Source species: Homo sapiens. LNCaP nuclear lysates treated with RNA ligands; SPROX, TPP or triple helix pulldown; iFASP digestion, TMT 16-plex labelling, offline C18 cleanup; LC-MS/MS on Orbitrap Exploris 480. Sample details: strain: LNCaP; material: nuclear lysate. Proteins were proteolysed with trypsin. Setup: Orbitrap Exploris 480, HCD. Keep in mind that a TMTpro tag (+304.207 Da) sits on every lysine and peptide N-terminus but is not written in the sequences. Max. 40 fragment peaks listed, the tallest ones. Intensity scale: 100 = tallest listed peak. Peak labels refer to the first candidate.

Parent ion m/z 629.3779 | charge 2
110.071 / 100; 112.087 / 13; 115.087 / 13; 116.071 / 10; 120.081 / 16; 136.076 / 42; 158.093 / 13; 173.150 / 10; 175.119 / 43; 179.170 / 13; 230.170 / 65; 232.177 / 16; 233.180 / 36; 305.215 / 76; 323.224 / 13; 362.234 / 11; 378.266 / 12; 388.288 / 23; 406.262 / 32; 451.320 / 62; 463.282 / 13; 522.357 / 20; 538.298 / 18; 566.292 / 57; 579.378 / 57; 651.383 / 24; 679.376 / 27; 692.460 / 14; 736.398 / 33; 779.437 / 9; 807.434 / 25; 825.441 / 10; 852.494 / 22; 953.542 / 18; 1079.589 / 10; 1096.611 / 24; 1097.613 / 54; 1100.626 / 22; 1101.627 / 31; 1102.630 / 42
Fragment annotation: y(1)+ = 451.320, y(2)+ = 522.357, y(3)+ = 579.378, y(4)+ = 692.460, y(6)+ = 852.494, b(1)+ = 406.262, b(2)+ = 463.282, b(3)+ = 566.292, b(4)+ = 679.376, b(5)+ = 736.398, b(6)+ = 807.434, a(1)+ = 378.266, a(3)+ = 538.298, a(4)+ = 651.383, a(6)+ = 779.437, tag ion = 305.215
Leading candidate: TGCIGAK
Confidence: high
Chemical formula: C42[13C]14H98N10[15N]4O15S; Calculated mass: 1256.7408 Da; Precursor mass error: +0.4 ppm; Explained intensity: 43%; Bonds covered: 6 of 6; Neutral mass: 1256.741 Da; Residues whose order the peaks leave open: none